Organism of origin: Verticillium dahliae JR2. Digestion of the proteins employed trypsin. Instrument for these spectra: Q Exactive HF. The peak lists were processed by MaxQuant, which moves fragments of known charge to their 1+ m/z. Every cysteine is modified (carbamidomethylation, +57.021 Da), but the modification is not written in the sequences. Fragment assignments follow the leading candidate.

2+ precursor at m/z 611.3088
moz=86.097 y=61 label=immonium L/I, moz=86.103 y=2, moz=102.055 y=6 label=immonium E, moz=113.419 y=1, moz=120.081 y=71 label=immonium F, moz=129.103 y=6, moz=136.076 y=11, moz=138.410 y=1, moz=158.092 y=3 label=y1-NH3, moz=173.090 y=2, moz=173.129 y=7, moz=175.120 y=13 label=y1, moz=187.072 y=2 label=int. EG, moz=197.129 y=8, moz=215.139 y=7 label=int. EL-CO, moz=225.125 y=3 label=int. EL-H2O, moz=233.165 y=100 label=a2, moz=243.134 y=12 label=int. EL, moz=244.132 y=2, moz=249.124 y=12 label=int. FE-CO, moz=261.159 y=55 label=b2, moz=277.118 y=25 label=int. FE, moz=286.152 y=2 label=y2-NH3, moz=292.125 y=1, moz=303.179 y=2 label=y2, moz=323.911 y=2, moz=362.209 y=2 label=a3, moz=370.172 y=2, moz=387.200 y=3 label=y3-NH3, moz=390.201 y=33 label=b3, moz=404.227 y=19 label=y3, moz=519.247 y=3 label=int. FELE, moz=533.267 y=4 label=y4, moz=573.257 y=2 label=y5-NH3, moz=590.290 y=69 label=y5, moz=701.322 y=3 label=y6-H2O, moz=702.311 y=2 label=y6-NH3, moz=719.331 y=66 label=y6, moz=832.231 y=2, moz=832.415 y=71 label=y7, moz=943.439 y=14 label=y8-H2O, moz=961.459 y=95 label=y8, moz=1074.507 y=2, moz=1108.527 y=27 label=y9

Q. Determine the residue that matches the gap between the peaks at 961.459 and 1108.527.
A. The separation is 147.068, consistent with phenylalanine (F) at residue mass 147.068.

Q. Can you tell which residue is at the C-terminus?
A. Arginine, symbol R.

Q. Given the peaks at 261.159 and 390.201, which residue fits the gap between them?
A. Delta = 129.042; match: glutamate (E) (residue mass 129.043).

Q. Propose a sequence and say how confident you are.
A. IFELEGETQR (secure, 99%)

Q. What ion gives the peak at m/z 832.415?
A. The signal at m/z 832.415 corresponds to y7, namely the last 7 residues (LEGETQR), charge 1+.